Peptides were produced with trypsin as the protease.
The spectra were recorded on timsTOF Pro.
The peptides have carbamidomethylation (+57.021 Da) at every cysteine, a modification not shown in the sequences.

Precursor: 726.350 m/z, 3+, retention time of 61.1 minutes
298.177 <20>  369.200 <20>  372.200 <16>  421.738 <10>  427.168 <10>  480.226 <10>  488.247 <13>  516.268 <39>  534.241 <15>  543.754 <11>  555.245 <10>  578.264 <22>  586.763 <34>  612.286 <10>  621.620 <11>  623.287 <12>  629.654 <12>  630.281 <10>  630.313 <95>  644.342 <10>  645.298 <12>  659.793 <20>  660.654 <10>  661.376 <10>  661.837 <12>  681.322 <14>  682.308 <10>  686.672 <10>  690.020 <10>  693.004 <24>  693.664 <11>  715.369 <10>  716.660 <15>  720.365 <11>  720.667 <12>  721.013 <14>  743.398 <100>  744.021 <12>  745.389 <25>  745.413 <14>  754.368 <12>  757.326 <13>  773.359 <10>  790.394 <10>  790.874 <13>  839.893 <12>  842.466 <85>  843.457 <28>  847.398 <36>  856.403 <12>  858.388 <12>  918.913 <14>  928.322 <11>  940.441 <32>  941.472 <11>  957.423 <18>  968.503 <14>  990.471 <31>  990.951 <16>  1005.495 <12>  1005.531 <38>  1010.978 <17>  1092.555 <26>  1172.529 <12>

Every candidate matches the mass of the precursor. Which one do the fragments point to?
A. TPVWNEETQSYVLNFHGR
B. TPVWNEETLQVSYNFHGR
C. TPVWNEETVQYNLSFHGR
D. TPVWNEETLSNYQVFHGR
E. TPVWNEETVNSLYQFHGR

The answer is A. The number of matched b and y ions is 14 for A, 8 for B, 7 for C, 9 for D and 7 for E.

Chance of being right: 99%
Peak assignments:
- b3, 298.177
- y3, 369.200
- y6++, 372.200
- y7++, 421.738
- y4, 516.268
- y5, 630.313
- precursor-NH3+++, 720.667
- y6, 743.398
- y7, 842.466
- y14++, 847.398
- y15++, 940.441
- b8, 957.423
- y8, 1005.531
- y9, 1092.555
- b10, 1172.529